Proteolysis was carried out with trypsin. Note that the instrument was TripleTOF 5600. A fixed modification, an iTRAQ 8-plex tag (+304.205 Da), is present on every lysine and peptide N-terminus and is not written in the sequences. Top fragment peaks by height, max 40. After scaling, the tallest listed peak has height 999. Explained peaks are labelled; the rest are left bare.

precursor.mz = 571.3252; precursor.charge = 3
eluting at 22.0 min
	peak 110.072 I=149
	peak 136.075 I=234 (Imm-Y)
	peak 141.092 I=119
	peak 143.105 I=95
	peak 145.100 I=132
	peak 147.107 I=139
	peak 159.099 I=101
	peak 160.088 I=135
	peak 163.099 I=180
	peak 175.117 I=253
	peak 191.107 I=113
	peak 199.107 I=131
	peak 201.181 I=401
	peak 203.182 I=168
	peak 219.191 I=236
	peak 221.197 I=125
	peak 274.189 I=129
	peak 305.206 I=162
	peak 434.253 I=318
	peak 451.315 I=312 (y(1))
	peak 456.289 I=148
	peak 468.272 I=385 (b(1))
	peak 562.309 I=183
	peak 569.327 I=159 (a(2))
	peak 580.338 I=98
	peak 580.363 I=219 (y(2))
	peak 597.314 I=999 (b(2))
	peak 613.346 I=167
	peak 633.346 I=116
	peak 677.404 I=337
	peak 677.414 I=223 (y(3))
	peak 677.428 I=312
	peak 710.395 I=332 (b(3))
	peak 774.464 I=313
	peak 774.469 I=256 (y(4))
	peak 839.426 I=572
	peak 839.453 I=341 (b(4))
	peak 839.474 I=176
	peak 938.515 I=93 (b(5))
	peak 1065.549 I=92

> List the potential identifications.
YEIEVPPEK (near certain)

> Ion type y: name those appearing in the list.
y1, y2, y3 and y4.

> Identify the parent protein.
peptidylprolyl isomerase (TEU_09480, A0A097QVP8), residues 74 to 82.

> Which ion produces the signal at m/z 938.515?
Ion b(5) is the peak at m/z 938.515: the first 5 residues (YEIEV), charge 1+.